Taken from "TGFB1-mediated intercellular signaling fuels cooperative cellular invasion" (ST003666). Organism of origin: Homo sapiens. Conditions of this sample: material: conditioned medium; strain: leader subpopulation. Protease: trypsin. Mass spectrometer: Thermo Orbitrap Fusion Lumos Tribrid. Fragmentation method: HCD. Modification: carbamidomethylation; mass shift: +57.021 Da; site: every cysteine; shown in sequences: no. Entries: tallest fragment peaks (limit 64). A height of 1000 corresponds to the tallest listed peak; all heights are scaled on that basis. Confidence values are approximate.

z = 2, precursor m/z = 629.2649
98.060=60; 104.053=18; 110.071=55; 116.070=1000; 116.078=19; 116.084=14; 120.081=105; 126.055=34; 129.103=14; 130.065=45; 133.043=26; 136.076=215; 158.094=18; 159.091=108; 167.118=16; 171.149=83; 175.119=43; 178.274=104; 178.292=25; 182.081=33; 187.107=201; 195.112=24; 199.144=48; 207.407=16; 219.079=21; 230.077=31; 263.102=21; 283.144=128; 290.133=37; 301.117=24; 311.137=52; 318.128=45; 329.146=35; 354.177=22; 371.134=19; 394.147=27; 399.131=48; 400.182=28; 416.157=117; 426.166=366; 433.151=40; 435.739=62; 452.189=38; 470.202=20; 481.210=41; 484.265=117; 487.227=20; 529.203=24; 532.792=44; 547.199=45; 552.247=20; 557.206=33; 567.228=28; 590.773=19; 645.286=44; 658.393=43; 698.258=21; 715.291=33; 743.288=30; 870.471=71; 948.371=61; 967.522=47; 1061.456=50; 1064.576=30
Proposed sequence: YFDMWGGDVAP [99%]
Formula: C59H76N12O17S | Calculated mass: 1256.5172 Da | Cleavages seen: 6 of 10 | From protein: Protein FAM3C (FAM3C, Q92520) | Protein positions: 121-131 | Organism: Homo sapiens | Stretches of unproven order: Y1-F2, G6-V9
Peak assignments: 98.060 y1-H2O, 104.053 immonium M, 116.070 y1, 120.081 immonium F, 136.076 immonium Y, 159.091 immonium W, 187.107 y2, 230.077 int GGD, 263.102 int FD, 283.144 a2, 290.133 int MW-CO, 311.137 b2, 318.128 int MW, 329.146 int GGDV, 416.157 int WGGD, 426.166 b3, 433.151 int DMW, 557.206 b4, 715.291 a5, 743.288 b5